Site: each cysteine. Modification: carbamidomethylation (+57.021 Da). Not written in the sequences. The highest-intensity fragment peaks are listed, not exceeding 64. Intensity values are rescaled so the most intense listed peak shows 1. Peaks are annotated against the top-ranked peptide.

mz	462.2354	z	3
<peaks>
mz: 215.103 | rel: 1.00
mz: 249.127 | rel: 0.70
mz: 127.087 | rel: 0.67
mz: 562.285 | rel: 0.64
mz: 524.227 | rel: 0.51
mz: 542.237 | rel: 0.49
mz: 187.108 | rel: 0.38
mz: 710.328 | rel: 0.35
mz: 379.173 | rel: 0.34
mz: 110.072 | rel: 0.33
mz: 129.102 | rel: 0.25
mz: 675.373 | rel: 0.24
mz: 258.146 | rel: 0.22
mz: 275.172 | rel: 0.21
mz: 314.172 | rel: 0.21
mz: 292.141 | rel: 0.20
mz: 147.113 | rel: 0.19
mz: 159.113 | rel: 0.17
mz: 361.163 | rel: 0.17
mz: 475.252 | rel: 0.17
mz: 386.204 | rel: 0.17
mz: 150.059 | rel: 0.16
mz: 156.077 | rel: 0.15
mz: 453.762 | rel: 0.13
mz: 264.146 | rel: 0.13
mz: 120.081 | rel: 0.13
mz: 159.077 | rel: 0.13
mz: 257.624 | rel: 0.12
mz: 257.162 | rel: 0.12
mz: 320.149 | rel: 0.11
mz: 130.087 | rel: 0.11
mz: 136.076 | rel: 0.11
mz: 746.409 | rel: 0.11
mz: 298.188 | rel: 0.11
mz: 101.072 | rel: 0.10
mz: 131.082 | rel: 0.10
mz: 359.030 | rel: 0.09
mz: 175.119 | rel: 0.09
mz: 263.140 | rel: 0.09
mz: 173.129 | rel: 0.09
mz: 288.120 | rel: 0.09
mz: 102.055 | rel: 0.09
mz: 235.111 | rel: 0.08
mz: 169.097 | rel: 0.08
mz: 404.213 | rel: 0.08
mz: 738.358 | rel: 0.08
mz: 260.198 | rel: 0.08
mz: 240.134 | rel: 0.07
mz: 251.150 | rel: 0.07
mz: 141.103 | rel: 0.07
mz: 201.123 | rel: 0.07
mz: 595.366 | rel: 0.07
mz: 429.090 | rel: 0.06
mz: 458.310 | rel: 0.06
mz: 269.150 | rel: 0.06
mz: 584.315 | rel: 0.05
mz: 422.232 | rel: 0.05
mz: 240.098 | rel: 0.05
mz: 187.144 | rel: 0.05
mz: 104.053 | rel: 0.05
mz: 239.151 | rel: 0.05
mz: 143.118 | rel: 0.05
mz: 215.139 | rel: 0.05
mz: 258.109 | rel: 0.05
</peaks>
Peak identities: {"101.072": "imm Q", "104.053": "imm M", "110.072": "imm H", "129.102": "y1-H2O", "130.087": "y1-NH3", "147.113": "y1", "320.149": "b6²⁺", "422.232": "y7²⁺", "524.227": "b5-H2O", "542.237": "b5", "675.373": "y5", "710.328": "b7", "746.409": "y6"}
Proposed peptide: HVSSMPAPRQM[Oxidation]K, fairly confident
Explained intensity: 26%
Protein: Adenomatous polyposis coli protein (Apc, Q61315)
Residues: 2591-2602
Taxon: Mus musculus
Neutral mass: 1383.684 Da

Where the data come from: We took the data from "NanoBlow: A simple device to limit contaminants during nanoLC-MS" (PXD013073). The sample was taken from Mus musculus. Experimental condition: material: brain tryptic digest; dose: 100 ng peptide injected. Peptides were produced with trypsin as the protease. The instrument was Q Exactive, and the fragmentation method was HCD.